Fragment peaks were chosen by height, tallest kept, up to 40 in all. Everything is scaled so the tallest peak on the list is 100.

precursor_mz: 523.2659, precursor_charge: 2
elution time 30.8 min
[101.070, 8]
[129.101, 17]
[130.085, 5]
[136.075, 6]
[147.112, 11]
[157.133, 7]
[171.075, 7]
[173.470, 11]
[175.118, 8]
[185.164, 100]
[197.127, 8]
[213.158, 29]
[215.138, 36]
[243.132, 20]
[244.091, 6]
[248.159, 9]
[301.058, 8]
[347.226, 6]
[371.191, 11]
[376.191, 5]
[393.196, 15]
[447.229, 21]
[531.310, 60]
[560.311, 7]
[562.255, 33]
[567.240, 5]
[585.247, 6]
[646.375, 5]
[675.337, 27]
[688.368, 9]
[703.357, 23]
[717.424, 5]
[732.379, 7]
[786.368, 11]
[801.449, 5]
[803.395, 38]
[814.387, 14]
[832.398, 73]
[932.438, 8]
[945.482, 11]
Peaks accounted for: 101.070 is imm. Q, 175.118 is y1, 215.138 is a2, 243.132 is b2, 371.191 is b3, 376.191 is y3, 393.196 is y7-H2O^2+, 447.229 is y4, 562.255 is y5, 675.337 is y6, 786.368 is y7-NH3, 803.395 is y7, 932.438 is y8
Ranking:
1) LEQLDANSR, very strong
Intensity explained: 34% | Bonds covered: 7 of 8 | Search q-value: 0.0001 | Protein match: Clathrin light chain (H4Q32_005477, A0ABQ8N0V8) | Residues: 92-100 | Taxon: Labeo rohita | Order taken from the database: N7-S8

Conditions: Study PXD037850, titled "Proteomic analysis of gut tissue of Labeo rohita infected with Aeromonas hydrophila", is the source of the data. The sample was taken from Labeo rohita. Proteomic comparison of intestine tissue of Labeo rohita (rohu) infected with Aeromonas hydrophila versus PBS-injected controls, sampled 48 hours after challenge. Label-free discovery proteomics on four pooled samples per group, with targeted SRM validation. Sample details: material: intestine tissue; treatment: vehicle (PBS injection); time: 48 hours post infection. Peptides were produced with trypsin as the protease. Acquisition details: instrument Orbitrap Fusion, fragmentation HCD.